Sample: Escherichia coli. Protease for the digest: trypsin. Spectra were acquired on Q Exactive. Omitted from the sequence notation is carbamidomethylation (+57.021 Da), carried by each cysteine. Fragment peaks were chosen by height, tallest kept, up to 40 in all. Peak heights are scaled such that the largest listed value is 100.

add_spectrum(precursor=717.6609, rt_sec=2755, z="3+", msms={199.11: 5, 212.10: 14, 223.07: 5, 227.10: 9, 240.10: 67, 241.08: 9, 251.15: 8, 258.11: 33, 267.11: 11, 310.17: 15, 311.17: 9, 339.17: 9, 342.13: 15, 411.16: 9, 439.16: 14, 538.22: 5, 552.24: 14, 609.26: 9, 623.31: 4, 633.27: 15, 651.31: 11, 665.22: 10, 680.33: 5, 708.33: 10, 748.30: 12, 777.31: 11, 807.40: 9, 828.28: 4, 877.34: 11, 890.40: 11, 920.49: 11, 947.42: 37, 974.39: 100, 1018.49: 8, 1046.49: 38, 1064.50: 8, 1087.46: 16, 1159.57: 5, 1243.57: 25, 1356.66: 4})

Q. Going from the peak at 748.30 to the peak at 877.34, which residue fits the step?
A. The peaks are 129.04 apart, matching glutamate (E) with residue mass 129.04.

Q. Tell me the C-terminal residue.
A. Residue: lysine (K).

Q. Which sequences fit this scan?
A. EQVGDEHIGVIPEDCYYK
Estimated confidence: high
Close rivals: none close

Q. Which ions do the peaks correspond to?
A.
m/z 199.11: int(PE-CO)
m/z 227.10: int(PE)
m/z 240.10: b2-H2O
m/z 241.08: b2-NH3
m/z 251.15: int(HI)
m/z 258.11: b2
m/z 267.11: int(EH)
m/z 310.17: y2
m/z 339.17: b3-H2O
m/z 342.13: int(PED)
m/z 439.16: int(GDEH)
m/z 633.27: y4
m/z 665.22: int(PEDCY)
m/z 748.30: y5
m/z 777.31: b7-H2O
m/z 877.34: y6
m/z 890.40: b8-H2O
m/z 947.42: y16²⁺
m/z 974.39: y7
m/z 1046.49: b10-H2O
m/z 1064.50: b10
m/z 1087.46: y8
m/z 1159.57: b11-H2O
m/z 1243.57: y10
m/z 1356.66: y11

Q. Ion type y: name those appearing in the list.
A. y2, y4, y5, y6, y7, y8, y10, y11 and y16.